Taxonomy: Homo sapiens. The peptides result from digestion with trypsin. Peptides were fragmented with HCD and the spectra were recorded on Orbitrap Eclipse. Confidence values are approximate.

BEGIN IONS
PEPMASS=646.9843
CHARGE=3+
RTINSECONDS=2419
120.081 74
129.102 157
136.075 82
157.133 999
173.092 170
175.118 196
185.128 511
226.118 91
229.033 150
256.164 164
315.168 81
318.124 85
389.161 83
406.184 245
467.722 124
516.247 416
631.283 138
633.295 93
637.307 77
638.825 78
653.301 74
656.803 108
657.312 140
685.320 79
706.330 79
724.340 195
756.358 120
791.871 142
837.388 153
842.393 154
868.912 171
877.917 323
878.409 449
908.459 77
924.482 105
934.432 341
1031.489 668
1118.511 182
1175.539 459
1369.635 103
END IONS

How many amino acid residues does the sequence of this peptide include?
Residues: 20.

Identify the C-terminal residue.
Arginine, R.

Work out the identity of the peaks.
175.12 y(1) +R
633.30 y(5)
837.39 y(7) +GF
934.43 y(8) +P
467.72 y(8)^2
1031.49 y(9) +P
516.25 y(9)^2
1118.51 y(10) +S
1175.54 y(11) +G
656.80 y(12)^2 +H
1369.64 y(13) +G
685.32 y(13)^2
756.36 y(15)^2 +AA
791.87 y(16)^2 +A
842.39 y(17)^2 +T
877.92 y(18)^2 +A
185.13 b(2) +AI
256.16 b(3) +A
908.46 b(11)
868.91 y(18)-H2O^2
157.13 a(2)
173.09 internal AT
315.17 internal ATAA
631.28 internal PGFNNT
120.08 imm. F

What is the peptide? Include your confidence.
1. AIATAAAGHGSPPGFNNTER (99%)

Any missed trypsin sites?
Zero.

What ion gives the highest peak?
m/z 157.133: a(2), the first 2 residues (AI), charge 1+, minus CO.

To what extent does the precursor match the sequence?
Calculation gives m/z 646.9854, hence an error of -1.7 ppm.